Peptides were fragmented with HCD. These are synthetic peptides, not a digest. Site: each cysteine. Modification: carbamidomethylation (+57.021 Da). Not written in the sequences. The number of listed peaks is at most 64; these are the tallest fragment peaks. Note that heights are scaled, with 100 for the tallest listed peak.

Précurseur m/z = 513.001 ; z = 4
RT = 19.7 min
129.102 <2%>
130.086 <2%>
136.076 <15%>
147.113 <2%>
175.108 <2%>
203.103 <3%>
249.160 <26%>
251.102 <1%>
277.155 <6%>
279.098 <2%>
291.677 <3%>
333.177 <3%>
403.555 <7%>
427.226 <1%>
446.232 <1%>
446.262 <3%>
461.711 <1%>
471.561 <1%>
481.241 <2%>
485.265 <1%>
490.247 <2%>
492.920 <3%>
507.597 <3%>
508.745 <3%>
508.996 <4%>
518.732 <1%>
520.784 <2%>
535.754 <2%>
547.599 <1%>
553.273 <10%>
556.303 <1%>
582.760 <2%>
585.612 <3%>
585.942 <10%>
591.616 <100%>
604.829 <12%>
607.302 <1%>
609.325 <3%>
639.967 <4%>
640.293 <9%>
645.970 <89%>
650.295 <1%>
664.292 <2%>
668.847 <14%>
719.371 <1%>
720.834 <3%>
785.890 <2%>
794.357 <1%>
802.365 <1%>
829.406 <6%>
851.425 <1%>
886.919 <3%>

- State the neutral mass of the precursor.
  Multiplying (m/z − 1.00728) by 4 gives a neutral mass of 2047.975 Da.

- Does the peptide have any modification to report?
  Modifications to report: none.

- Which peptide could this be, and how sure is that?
  LYDSSNRPHQNQYLGEK - 99%

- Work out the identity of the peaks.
  129.10 = y1-H2O; 130.09 = y1-NH3; 136.08 = Imm-Y; 147.11 = y1; 249.16 = a2; 251.10 = int YD-CO; 277.16 = b2; 279.10 = int YD; 333.18 = y3; 446.26 = y4; 481.24 = y8-H2O^2; 490.25 = y8^2; 508.75 = prec-NH3^4; 509.00 = prec-NH3^4 M+1; 535.75 = b9^2; 553.27 = y14^3; 591.62 = y15^3; 607.30 = y10^2; 609.33 = y5; 645.97 = y16^3; 719.37 = y6-H2O; 720.83 = b12^2; 785.89 = y13^2; 802.37 = b13^2; 829.41 = y14^2; 851.43 = y7; 886.92 = y15^2

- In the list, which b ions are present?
  b2, b9, b12 and b13.